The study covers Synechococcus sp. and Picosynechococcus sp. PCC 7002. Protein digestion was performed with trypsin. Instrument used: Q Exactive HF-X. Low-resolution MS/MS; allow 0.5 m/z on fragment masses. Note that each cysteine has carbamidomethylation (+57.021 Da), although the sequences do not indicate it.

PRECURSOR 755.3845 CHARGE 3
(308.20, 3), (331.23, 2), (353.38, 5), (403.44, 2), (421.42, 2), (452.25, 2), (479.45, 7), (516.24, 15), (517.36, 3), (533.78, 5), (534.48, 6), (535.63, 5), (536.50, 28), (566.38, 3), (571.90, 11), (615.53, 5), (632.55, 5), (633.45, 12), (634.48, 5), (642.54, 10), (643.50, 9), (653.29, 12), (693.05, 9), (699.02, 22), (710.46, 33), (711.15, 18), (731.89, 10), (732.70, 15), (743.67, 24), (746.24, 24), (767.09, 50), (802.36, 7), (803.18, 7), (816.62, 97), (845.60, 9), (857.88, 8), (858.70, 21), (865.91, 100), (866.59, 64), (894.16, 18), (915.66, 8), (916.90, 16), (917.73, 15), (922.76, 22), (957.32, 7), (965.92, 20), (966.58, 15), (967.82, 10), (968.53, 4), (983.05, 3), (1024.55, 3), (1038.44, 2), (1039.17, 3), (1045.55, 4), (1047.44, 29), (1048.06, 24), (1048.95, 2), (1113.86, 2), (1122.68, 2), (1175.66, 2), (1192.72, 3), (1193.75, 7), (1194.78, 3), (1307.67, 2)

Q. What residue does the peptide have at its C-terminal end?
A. The residue is lysine (K).

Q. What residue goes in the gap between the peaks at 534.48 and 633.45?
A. The distance between the peaks is 98.97, which fits the residue mass of valine (V), 99.07.

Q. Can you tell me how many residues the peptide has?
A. Residue count: 21.

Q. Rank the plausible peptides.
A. GIYSLVVINYANPDM[Oxidation]VGHTGK
ID confidence: 99%

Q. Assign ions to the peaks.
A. 479.45 y9²⁺, 516.24 b5-H2O, 517.36 b5-H2O+i, 534.48 b5, 536.50 y10²⁺, 571.90 y11²⁺, 633.45 b6, 634.48 b6+i, 653.29 y12²⁺, 699.02 y19³⁺, 710.46 y13²⁺, 767.09 y14²⁺, 816.62 y15²⁺, 845.60 b8, 865.91 y16²⁺, 922.76 y17²⁺, 965.92 y18²⁺, 1047.44 y19²⁺, 1122.68 b10, 1193.75 b11, 1194.78 b11+i, 1307.67 b12

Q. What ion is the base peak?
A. The peak at m/z 865.91 belongs to y16²⁺, i.e. the last 16 residues (VVINYANPDMVGHTGK), charge 2+.

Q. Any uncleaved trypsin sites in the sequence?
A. It has none.

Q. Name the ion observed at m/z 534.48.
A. m/z 534.48 represents b5, namely the first 5 residues (GIYSL), charge 1+.